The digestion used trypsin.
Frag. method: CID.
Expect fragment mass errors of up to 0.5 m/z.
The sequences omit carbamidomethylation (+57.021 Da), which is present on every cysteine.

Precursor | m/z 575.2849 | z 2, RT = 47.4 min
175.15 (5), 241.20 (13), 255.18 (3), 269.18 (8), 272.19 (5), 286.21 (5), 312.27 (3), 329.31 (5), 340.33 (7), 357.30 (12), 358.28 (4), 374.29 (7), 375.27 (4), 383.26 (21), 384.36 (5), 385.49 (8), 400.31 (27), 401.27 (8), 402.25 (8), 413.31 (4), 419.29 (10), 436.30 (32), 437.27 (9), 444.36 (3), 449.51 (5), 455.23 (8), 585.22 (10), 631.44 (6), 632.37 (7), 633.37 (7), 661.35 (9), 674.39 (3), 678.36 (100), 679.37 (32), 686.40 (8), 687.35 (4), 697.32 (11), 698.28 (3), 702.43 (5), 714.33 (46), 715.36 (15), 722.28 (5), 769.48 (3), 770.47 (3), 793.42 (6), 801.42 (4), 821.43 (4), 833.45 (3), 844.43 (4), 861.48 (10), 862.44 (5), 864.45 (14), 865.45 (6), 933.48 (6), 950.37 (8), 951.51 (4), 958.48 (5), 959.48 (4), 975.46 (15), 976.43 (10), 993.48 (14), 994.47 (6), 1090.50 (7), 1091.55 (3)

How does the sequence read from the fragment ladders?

Precursor at m/z 575.2849 and 2+, hence neutral mass 1148.555 Da.

y series, C-terminal end first, starting from the mass of water plus a proton (19.018):
y1 175.15: +156.13 = R
y3 436.30: +261.15 = maybe C(+57.02) + T, or F + N, or M(+15.99) + N; order not shown
y5 678.36: +242.06 = maybe E + L/I, or K/Q + N; order not shown
y6 793.42: +115.06 = D
y7 864.45: +71.03 = A
y8 993.48: +129.03 = E
From: last y ion; to: whole peptide (MH+); difference: 156.08 = R

From the N-terminus, the b series, with one proton (1.007) as its origin:
b2 286.21: +285.20 = maybe E + R, or V + W; order not shown
b3 357.30: +71.09 = A
b5 585.22: +227.92 = maybe D + L/I, or E + V, or M + P, or N + N; order not shown
b6 714.33: +129.11 = E
b7 861.48: +147.15 = F
b8 975.46: +113.98 = N
Taking water and the last b ion from MH+ leaves 156.09 = R

From b 585.22, y 678.36 and the neutral mass: 113.01 = L/I

Assigned peptide READIEFNR, theoretical mass 1148.557 Da. The ladders do not distinguish L from I.

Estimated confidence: near certain
Identified fragments: 175.15 (y1) | 269.18 (b2-NH3) | 272.19 (y2-NH3) | 286.21 (b2) | 329.31 (a3) | 357.30 (b3) | 358.28 (b3 isotope) | 419.29 (y3-NH3) | 436.30 (y3) | 437.27 (y3 isotope) | 455.23 (b4-NH3) | 585.22 (b5) | 661.35 (y5-NH3) | 678.36 (y5) | 679.37 (y5 isotope) | 686.40 (a6) | 697.32 (b6-NH3) | 698.28 (b6-NH3 isotope) | 714.33 (b6) | 715.36 (b6 isotope) | 793.42 (y6) | 833.45 (a7) | 844.43 (b7-NH3) | 861.48 (b7) | 862.44 (b7 isotope) | 864.45 (y7) | 865.45 (y7 isotope) | 958.48 (b8-NH3) | 975.46 (b8) | 993.48 (y8) | 994.47 (y8 isotope)